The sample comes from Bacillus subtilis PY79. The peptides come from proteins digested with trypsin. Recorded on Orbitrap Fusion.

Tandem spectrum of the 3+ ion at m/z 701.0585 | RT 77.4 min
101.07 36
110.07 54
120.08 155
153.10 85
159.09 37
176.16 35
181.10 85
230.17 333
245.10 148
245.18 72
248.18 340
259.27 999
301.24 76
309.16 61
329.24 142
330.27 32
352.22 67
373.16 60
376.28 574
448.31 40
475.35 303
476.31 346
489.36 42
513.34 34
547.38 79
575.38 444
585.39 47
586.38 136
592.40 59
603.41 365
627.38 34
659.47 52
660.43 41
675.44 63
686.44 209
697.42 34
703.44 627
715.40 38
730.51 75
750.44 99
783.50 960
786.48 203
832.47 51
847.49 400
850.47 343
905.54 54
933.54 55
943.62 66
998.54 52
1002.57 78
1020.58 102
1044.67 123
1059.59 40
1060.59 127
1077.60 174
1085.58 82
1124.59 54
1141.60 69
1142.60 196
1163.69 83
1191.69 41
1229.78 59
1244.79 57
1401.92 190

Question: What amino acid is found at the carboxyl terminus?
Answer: Lysine [K].

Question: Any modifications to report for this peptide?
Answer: Yes, a TMT 6/10/11-plex tag on the N-terminus, oxidation on M5, oxidation on M11 and a TMT 6/10/11-plex tag on K14.

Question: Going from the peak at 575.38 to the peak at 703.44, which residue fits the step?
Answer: A residue mass of 128.06, that of glutamine (Q), matches the observed gap of 128.06.

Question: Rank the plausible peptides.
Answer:
1) [TMT6plex]-VFVQM[Oxidation]FSGIPM[Oxidation]QVK[TMT6plex] [0.99]

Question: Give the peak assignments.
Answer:
y1 +K[TMT6plex]: 376.28
y2 +V: 475.35
y3 +Q: 603.41
y4 +M[Oxidation]: 750.44
y5 +P: 847.49
b1 +[TMT6plex]-V: 329.24
b2 +F: 476.31
b3 +V: 575.38
b4 +Q: 703.44
b5 +M[Oxidation]: 850.47
b8 +FSG: 1141.60
y3-H2O: 585.39
y3-NH3: 586.38
y4-CH4SO: 686.44
y5-CH4SO: 783.50
b5-CH4SO: 786.48
b5-H2O: 832.47
b6-CH4SO: 933.54
b7-CH4SO: 1020.58
b8-CH4SO: 1077.60
a1: 301.24
a2: 448.31
a3: 547.38
a4: 675.44
int. PM[Oxidation]: 245.10
int. PM[Oxidation]Q: 373.16
imm(Q): 101.07
imm(F): 120.08
cleaved tag: 230.17

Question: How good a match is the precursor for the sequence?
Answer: m/z calculated: 701.0579. Resulting error: +0.9 ppm.

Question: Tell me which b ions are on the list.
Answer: b1, b2, b3, b4, b5 and b8.

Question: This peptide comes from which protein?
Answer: Uncharacterized protein YpgR (ypgR, P54169), residues 106 to 119.

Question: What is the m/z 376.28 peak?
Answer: Identity of m/z 376.28: y1 - the last residue (K), charge 1+.